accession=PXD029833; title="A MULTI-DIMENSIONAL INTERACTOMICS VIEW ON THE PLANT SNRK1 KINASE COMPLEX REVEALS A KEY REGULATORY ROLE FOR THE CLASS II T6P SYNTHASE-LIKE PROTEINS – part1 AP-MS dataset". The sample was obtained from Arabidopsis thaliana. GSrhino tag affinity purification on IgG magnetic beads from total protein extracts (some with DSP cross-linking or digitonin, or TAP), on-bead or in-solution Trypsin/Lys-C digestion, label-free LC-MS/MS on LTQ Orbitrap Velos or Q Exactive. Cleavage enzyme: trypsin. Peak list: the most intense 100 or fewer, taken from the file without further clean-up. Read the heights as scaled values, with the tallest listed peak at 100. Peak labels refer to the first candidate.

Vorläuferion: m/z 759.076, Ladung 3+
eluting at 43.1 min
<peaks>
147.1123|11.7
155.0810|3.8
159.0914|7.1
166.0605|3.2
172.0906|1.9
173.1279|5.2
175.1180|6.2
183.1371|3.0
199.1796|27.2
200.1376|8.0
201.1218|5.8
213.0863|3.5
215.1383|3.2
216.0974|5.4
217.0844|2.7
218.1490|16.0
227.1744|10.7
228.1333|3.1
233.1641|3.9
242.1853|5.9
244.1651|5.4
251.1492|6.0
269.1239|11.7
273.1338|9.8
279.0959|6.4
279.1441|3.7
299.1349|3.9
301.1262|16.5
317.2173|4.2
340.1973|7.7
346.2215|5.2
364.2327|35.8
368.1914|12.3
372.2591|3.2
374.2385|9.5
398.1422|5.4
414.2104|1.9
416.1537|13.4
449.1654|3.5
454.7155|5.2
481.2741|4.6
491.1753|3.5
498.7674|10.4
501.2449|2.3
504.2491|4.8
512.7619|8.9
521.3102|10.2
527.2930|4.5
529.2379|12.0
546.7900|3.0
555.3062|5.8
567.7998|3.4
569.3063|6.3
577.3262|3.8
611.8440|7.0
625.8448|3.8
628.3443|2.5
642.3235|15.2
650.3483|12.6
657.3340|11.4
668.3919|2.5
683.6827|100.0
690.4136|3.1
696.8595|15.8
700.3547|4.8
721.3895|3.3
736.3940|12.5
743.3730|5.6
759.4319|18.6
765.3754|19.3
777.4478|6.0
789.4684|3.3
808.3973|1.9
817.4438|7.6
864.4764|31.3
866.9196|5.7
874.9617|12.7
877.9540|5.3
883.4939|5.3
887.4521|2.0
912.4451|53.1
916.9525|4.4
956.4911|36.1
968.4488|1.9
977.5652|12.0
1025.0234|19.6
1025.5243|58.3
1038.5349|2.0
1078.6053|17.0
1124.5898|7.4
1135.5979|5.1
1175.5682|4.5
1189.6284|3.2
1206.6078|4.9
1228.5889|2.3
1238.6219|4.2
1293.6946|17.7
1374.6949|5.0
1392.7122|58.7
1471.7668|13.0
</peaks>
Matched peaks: 147.1123 = y1+; 218.1490 = y2+; 317.2173 = y3+; 374.2385 = y4+; 521.3102 = y5+; 650.3483 = y6+; 765.3754 = y7+; 912.4451 = y8+; 1025.5243 = y9+; 1124.5898 = y10+; 1392.7122 = y13+; 696.8595 = y13++; 817.4438 = y15++; 874.9617 = y16++; 956.4911 = y17++; 1025.0234 = y18++; 683.6827 = y18+++; 227.1744 = b2+; 364.2327 = b3+; 527.2930 = b4+; 642.3235 = b5+; 883.4939 = b7+; 625.8448 = b11++; 877.9540 = b15++; 200.1376 = y2-H2O+; 201.1218 = y2-NH3+; 1374.6949 = y13-H2O+; 346.2215 = b3-H2O+; 567.7998 = b10-NH3++; 199.1796 = a2+; 155.0810 = int(PG); 228.1333 = int(GVA); 242.1853 = int(LK); 251.1492 = int(IH); 269.1239 = int(PGN); 273.1338 = int(HY-CO); 279.0959 = int(YD); 301.1262 = int(HY); 368.1914 = int(PGNV); 414.2104 = int(IHY); 416.1537 = int(HYD); 449.1654 = int(DEFG); 481.2741 = int(PGNVL); 529.2379 = int(IHYD); 628.3443 = int(PGNVLF)
Sequences that fit:
1. IIHYDLKPGNVLFDEFGVAK - 0.99
Modifications: none
Matched intensity: 67%
Residues whose order the peaks leave open: L6-K7, P8-N10